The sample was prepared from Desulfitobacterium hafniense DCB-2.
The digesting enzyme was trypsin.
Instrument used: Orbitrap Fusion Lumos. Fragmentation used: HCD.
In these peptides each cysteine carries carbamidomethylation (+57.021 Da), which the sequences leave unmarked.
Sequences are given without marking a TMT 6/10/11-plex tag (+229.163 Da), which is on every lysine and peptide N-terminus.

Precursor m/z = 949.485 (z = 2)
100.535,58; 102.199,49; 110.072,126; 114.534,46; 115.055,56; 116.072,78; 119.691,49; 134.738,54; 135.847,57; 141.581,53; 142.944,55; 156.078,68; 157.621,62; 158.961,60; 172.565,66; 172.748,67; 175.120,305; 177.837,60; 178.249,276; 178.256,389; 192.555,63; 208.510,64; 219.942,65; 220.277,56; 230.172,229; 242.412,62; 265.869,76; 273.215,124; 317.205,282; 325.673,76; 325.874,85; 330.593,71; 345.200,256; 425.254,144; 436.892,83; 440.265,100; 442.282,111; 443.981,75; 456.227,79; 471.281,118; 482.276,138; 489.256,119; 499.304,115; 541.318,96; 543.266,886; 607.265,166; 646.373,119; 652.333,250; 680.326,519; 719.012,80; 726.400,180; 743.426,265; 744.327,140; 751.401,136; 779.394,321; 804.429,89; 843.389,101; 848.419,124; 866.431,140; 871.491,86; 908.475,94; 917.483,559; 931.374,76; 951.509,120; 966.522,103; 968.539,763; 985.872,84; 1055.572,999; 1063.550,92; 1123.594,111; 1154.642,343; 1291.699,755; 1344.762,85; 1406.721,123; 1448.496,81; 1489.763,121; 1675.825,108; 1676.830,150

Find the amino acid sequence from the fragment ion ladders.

The uncharged mass of the precursor at m/z 949.485 (2+) is 1896.955 Da.

y fragments, read from the C-terminus, starting with one water and one proton (19.018):
y1 175.120: +156.102 = R
y ion 442.282: +267.162 = residues not identified by this step
y ion 499.304: +57.022 = G
y ion 646.373: +147.069 = F
y ion 743.426: +97.053 = P
y ion 871.491: +128.065 = tentatively Q, or A + G, order unknown
y ion 968.539: +97.048 = P
y ion 1055.572: +87.033 = S
y ion 1154.642: +99.070 = V
y ion 1291.699: +137.057 = H
y ion 1406.721: +115.022 = D
Last y -> MH+ (whole peptide): 491.24 = tentatively D + F, or D + M(+15.99), or M + M, after taking off the terminal +229.16, order unknown

b ions read from the N-terminal end; the starting point is a proton (1.007):
b1 345.200: +344.193 = D with the terminal +229.16
b3 607.265: +262.065 = tentatively D + M(+15.99), or M + M, order unknown
b4 744.327: +137.062 = H
b5 843.389: +99.062 = V

Between the cleavages of b 345.200 and y 1406.721, by the precursor mass: 147.05 = M(+15.99)

What the steps support is DM[+15.9949]DHVSP[gap 128.065]PFG[gap 267.162]R; they leave the rest open.

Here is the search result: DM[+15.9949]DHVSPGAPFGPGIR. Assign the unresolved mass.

128.065: GA, 128.059 by calculation
267.162: PGI, 267.158 by calculation
Peptide mass: 1896.936 Da (calculated).

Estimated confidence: 0.99
Peak identities: H immonium = 110.072, y1 = 175.120, intact tag = 230.172, a1 = 317.205, b1 = 345.200, y4-17 = 425.254, y4 = 442.282, internal PFGPG = 456.227, y5-17 = 482.276, y5 = 499.304, b3-64 = 543.266, b3 = 607.265, y6 = 646.373, b4-64 = 680.326, y7-17 = 726.400, y7 = 743.426, b4 = 744.327, b5-64 = 779.394, b5 = 843.389, b6-64 = 866.431, y9 = 871.491, prec-64^2+ = 917.483, y10-17 = 951.509, y10 = 968.539, y11 = 1055.572, y12 = 1154.642, y13 = 1291.699, y14 = 1406.721, y15-64 = 1489.763